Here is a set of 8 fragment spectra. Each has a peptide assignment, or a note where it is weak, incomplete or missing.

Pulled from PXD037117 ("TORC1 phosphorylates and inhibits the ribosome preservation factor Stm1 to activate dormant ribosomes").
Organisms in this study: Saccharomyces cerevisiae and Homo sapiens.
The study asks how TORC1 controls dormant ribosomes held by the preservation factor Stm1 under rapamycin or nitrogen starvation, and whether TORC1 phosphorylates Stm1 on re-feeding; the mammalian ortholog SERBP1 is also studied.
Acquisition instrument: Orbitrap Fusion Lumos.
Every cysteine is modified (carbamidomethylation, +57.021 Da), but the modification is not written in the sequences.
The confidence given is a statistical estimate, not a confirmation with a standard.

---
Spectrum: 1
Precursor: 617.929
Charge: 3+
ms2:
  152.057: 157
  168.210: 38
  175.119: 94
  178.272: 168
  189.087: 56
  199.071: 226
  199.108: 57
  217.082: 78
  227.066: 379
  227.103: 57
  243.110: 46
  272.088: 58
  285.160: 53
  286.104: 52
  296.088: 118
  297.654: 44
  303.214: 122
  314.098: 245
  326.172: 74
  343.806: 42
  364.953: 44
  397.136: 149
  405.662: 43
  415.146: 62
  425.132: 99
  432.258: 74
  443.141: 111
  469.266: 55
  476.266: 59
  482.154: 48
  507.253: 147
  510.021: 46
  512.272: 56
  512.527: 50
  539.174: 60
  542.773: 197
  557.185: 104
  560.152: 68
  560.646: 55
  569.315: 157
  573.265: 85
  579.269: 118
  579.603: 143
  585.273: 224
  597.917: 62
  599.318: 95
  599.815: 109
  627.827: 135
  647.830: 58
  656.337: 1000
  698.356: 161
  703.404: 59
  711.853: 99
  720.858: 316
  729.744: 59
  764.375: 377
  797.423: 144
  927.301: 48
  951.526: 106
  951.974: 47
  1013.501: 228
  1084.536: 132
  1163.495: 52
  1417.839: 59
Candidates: {"(ac)-S(ph)DSEGGLASEVEHEKR": "probable, 90%", "(ac)-SDS(ph)EGGLASEVEHEKR": "unlikely, 5%"}
The doubt is over which residue is modified.
Fragment assignments, taking the likeliest candidate: 175.119 is y1 | 189.087 is internal-SE-CO | 199.071 is internal-SE-H2O | 217.082 is internal-SE | 227.066 is b2-H3PO4 | 285.160 is y4^2 | 303.214 is y2 | 314.098 is b3-H3PO4 | 432.258 is y3 | 443.141 is b4-H3PO4 | 507.253 is y8^2 | 542.773 is y9^2 | 557.185 is b6-H3PO4 | 569.315 is y4 | 585.273 is precursor-H3PO4^3 | 599.318 is y10^2 | 599.815 is y10^2 isotope | 627.827 is y11^2 | 647.830 is y12-NH3^2 | 656.337 is y12^2 | 698.356 is y5 | 711.853 is y13-H2O^2 | 720.858 is y13^2 | 764.375 is y14^2 | 797.423 is y6 | 1013.501 is y8 | 1084.536 is y9

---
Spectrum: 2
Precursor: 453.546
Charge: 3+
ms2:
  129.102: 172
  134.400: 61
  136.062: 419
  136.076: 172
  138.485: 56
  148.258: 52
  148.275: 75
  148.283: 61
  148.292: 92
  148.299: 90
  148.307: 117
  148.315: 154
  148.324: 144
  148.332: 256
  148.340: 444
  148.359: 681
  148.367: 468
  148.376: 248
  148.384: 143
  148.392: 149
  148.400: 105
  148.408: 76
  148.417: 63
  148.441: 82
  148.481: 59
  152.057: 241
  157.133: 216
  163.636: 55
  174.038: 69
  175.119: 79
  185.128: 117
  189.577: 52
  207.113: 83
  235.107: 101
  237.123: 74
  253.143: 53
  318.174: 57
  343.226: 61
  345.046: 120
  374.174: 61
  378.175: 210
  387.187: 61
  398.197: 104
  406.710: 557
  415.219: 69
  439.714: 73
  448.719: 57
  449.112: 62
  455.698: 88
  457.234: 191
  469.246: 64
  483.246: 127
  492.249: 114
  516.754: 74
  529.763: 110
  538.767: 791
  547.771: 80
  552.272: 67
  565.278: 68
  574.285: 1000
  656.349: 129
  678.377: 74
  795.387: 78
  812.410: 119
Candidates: {"IAYTPNSNRS(ph)R": "likely, 65%", "IAYTPNS(ph)NRSR": "unlikely, 35%"}
The doubt is over which residue is modified.
Fragment assignments, taking the likeliest candidate: 136.076 is Imm-Y | 157.133 is a2 | 175.119 is y1 | 185.128 is b2 | 406.710 is y7-H3PO4^2 | 455.698 is y7^2 | 457.234 is y8-H3PO4^2 | 538.767 is y9-H3PO4^2 | 574.285 is y10-H3PO4^2 | 812.410 is y7-H3PO4

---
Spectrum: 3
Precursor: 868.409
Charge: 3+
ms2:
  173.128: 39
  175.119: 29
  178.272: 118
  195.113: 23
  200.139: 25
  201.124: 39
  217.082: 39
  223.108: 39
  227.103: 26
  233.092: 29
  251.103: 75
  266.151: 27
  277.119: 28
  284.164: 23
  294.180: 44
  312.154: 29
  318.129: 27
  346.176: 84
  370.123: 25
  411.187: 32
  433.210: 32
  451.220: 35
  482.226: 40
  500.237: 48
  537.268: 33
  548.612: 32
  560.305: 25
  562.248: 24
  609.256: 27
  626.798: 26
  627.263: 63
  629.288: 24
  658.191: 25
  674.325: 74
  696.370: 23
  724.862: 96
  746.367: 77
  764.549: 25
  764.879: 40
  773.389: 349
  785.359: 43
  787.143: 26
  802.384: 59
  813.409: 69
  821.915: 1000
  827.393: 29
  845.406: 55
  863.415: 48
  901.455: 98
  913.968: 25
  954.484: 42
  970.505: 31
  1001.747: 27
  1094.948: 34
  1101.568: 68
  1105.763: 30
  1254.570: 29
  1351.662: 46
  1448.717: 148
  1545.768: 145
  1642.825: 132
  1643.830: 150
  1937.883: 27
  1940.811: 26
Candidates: {"YSIS(ph)ETSIPPPSYSIVQHNEFK": "unlikely, 30%", "YSISET(ph)SIPPPSYSIVQHNEFK": "unlikely, 30%", "YSISETS(ph)IPPPSYSIVQHNEFK": "unlikely, 30%", "YS(ph)ISETSIPPPSYSIVQHNEFK": "unlikely, 5%"}
The doubt is over which residue is modified.
Fragment assignments, taking the likeliest candidate: 173.128 is internal-SI-CO | 195.113 is internal-PP | 201.124 is internal-SI | 223.108 is a2 | 233.092 is b2-H2O | 251.103 is b2 | 277.119 is internal-EF | 294.180 is y2 | 318.129 is internal-ETS | 346.176 is b3-H2O | 433.210 is b4-H3PO4 | 451.220 is internal-SYSI | 537.268 is y4 | 562.248 is b5-H3PO4 | 629.288 is internal-PPPSYS | 674.325 is y5 | 724.862 is y12^2 | 764.879 is y13-NH3^2 | 773.389 is y13^2 | 785.359 is y6-NH3 | 802.384 is y6 | 813.409 is y14-NH3^2 | 821.915 is y14^2 | 863.415 is b8-H3PO4 | 901.455 is y7 | 1101.568 is y9 | 1351.662 is y11 | 1448.717 is y12 | 1545.768 is y13 | 1642.825 is y14 | 1643.830 is y14 isotope

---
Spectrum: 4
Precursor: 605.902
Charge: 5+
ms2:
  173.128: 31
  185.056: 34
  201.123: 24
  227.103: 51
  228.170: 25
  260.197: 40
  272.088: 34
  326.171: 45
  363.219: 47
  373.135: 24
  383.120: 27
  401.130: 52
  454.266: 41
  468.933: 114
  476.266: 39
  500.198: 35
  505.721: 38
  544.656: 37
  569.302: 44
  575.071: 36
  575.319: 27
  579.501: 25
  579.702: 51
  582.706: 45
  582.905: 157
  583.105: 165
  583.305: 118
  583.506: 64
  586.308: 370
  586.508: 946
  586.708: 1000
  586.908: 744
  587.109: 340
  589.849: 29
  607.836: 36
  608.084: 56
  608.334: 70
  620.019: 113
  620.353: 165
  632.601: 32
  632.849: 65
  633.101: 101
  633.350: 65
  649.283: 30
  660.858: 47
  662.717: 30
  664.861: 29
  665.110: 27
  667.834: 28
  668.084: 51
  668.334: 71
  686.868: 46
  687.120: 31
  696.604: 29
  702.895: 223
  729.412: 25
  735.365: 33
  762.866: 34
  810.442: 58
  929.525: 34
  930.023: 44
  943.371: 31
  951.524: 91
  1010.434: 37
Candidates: {"S(ph)DSEVNQEAKPEVKPEVKPETHINLK": "likely, 70%", "SDS(ph)EVNQEAKPEVKPEVKPETHINLK": "unlikely, 30%"}
The doubt is over which residue is modified.
Fragment assignments, taking the likeliest candidate: 185.056 is b2-H3PO4 | 260.197 is y2 | 272.088 is b3-H3PO4 | 326.171 is internal-PEV | 363.219 is y6^2 | 401.130 is b4-H3PO4 | 454.266 is internal-KPEV | 468.933 is y12^3 | 476.266 is y8^2 | 500.198 is b5-H3PO4 | 544.656 is y14^3 | 586.308 is precursor-H3PO4^5 | 586.508 is precursor-H3PO4^5 isotope | 586.708 is precursor-H3PO4^5 2nd isotope | 586.908 is precursor-H3PO4^5 3rd isotope | 589.849 is y10^2 | 620.019 is y16^3 | 620.353 is y16^3 isotope | 662.717 is y17^3 | 702.895 is y12^2 | 729.412 is y19^3 | 929.525 is y16^2 | 930.023 is y16^2 isotope | 951.524 is y8

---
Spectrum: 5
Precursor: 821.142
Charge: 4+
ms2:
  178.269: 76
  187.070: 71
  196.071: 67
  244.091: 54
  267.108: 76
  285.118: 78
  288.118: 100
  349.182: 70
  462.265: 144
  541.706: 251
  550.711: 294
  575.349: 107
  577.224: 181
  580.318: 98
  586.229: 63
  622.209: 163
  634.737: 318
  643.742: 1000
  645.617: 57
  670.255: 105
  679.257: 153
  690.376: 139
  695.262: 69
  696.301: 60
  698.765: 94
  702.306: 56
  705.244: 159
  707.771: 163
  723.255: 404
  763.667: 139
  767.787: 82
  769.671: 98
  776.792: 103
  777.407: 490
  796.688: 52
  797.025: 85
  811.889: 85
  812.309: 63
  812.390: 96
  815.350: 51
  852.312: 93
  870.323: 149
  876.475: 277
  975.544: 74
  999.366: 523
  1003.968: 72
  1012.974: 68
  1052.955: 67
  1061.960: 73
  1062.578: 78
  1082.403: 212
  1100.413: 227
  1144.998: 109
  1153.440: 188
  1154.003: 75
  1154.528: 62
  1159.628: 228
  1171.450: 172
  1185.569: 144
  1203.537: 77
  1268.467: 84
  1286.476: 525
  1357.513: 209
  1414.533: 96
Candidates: unassigned

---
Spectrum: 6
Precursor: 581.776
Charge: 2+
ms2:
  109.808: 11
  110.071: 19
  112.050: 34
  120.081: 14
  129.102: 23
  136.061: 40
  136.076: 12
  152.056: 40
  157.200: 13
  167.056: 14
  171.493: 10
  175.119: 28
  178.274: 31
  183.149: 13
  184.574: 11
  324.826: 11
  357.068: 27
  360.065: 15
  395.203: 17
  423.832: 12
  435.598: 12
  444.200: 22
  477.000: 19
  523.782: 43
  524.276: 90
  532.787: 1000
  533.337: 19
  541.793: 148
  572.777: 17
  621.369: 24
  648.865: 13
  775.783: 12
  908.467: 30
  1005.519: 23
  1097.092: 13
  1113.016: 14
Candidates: {"RSMS(ph)LLGYR": "likely, 65%", "RS(ph)MSLLGYR": "unlikely, 35%"}
The doubt is over which residue is modified.
Fragment assignments, taking the likeliest candidate: 136.076 is Imm-Y | 175.119 is y1 | 395.203 is y3 | 444.200 is b4-H3PO4 | 532.787 is precursor-H3PO4^2 | 572.777 is precursor-H2O^2 | 621.369 is y5 | 908.467 is y8-H3PO4

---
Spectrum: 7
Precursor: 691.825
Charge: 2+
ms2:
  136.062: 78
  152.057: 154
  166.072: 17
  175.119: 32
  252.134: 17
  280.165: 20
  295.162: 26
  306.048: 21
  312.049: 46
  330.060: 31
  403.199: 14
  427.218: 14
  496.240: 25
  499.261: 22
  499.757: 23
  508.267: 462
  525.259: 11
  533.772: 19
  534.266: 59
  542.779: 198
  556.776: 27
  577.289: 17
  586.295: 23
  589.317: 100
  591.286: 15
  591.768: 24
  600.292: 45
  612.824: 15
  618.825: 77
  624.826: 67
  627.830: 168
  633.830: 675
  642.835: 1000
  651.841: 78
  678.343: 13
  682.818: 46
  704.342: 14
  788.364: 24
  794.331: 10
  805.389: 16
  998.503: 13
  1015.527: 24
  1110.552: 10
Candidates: {"LSS(ph)PLTDSGNRR": "confident, 99%"}
Fragment assignments: 175.119 is y1 | 403.199 is y7^2 | 427.218 is internal-PLTD | 499.261 is y9-H2O^2 | 499.757 is y9-NH3^2 | 508.267 is y9^2 | 542.779 is y10-H3PO4^2 | 586.295 is y11-H3PO4^2 | 589.317 is y5 | 591.768 is y10^2 | 642.835 is precursor-H3PO4^2 | 682.818 is precursor-H2O^2 | 704.342 is y6 | 788.364 is y7-NH3 | 794.331 is b7 | 805.389 is y7 | 998.503 is y9-NH3 | 1015.527 is y9 | 1110.552 is b11-H3PO4

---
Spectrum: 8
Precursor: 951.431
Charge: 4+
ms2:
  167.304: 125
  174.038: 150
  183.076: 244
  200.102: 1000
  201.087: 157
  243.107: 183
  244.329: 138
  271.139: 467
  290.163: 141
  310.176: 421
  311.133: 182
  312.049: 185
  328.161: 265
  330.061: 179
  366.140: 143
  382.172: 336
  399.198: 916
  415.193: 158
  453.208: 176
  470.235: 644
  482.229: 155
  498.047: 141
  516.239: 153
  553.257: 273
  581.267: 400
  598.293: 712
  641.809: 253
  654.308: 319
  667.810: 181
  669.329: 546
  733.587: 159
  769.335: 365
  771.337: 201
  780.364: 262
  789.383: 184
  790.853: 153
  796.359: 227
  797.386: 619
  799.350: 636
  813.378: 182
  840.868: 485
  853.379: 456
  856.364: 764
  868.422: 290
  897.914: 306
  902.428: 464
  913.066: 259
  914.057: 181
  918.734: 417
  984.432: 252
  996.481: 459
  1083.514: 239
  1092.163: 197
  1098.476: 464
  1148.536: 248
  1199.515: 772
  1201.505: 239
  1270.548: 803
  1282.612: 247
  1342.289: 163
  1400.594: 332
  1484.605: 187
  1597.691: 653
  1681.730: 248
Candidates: {"AQAQAQAQAQSQAQTSIEALT(ph)PTEATNQSDTNEYK": "likely, 80%", "AQAQAQAQAQSQAQTS(ph)IEALTPTEATNQSDTNEYK": "unlikely, 10%", "AQAQAQAQAQSQAQT(ph)SIEALTPTEATNQSDTNEYK": "unlikely, 5%"}
The doubt is over which residue is modified.
Fragment assignments, taking the likeliest candidate: 183.076 is b2-NH3 | 200.102 is b2 | 201.087 is internal-EA | 243.107 is internal-NQ | 271.139 is b3 | 310.176 is y2 | 328.161 is internal-QAQ | 366.140 is internal-ALT(ph) | 382.172 is b4-NH3 | 399.198 is b4 | 415.193 is internal-QAQS | 453.208 is b5-NH3 | 470.235 is b5 | 553.257 is y4 | 581.267 is b6-NH3 | 598.293 is b6 | 654.308 is y5 | 669.329 is b7 | 769.335 is y6 | 780.364 is b8-NH3 | 797.386 is b8 | 799.350 is y14^2 | 840.868 is y15-H3PO4^2 | 856.364 is y7 | 868.422 is b9 | 984.432 is y8 | 996.481 is b10 | 1083.514 is b11 | 1098.476 is y9 | 1199.515 is y10 | 1270.548 is y11 | 1282.612 is b13 | 1597.691 is y14